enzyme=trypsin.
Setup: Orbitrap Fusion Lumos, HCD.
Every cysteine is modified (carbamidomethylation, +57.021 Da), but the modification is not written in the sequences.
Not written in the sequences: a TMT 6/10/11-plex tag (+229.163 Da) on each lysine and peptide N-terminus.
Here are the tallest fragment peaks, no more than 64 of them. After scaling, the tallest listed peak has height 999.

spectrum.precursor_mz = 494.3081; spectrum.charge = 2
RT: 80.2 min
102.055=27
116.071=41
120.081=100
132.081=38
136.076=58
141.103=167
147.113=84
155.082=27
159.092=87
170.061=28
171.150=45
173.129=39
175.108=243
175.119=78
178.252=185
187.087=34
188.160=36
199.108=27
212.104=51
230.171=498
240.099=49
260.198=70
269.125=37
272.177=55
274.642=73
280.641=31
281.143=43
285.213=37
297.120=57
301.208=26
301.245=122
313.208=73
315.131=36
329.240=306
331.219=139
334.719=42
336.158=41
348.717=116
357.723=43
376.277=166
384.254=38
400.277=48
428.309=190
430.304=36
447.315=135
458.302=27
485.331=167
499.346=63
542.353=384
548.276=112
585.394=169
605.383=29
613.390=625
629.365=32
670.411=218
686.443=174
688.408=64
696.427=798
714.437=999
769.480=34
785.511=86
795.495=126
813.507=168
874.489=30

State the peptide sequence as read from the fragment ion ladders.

Precursor neutral mass is 986.602 Da (m/z 494.3081, charge state 2+).

The b ions, taken from the N-terminus, build up from a proton (1.007):
b1 329.240: +328.233 = V with the terminal +229.16
b2 428.309: +99.069 = V
b3 485.331: +57.022 = G
b4 542.353: +57.022 = G
b5 613.390: +71.037 = A
b6 714.437: +101.047 = T
b7 813.507: +99.070 = V
Subtracting water and the last b ion from MH+: 156.09 = possibly R, or G + V (order not shown)

Together the steps give VVGGATV[gap 156.09], with each open stretch written as its mass.

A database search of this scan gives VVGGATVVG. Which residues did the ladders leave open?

156.09: VG, 156.090 by calculation
Calculated mass 986.596 Da; observed 986.602 Da.

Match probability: 0.99
Annotation: 175.108 y2, 230.171 whole tag, 301.245 a1, 329.240 b1, 428.309 b2, 485.331 b3, 542.353 b4, 585.394 a5, 613.390 b5, 686.443 a6, 696.427 b6-H2O, 714.437 b6, 785.511 a7, 795.495 b7-H2O, 813.507 b7